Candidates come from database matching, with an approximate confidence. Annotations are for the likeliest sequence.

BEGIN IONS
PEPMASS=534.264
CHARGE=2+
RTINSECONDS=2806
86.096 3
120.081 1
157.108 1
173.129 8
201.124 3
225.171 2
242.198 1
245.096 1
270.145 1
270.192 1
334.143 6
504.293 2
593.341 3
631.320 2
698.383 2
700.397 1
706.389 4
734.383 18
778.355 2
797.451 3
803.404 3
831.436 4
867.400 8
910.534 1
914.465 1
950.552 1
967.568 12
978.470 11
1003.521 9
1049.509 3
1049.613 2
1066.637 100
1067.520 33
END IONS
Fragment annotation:
immonium L/I: 86.096
immonium F: 120.081
a2: 173.129
b2: 201.124
y3-CH4SO: 270.145
y3: 334.143
b4: 504.293
a6: 706.389
b6: 734.383
y7-CH4SO: 803.404
b7: 831.436
y7: 867.400
b8: 978.470
parent: 1067.520
Peptide matches: {"SLFRTEPM[Oxidation]A": "confident, 99%"}
PTMs: oxidation on M8 | Protein's organism: Homo sapiens | Observed mass: 1066.513 Da | Stretches of unproven order: S1-L2, F3-R4, T5-E6
Likely interfering peptide: RLPPELSRV, charge 2, m/z 533.82; its peaks: b2 270.192, b5 593.341, y6 700.397, y7 797.451, y8 910.534

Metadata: The sample material stems from Homo sapiens. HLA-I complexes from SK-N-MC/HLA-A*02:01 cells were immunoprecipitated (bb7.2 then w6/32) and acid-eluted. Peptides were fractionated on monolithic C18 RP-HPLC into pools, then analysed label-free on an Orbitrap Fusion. Sample conditions: run type: fraction series; strain: SK-N-MC expressing HLA-A*02:01; material: cells; health: Ewing sarcoma; treatment: untreated; extract: HLA class I peptides (bb7.2 immunoprecipitation); fraction: 10. Proteolytic digestion was not part of the sample preparation. What were the spectra measured on? Orbitrap Fusion.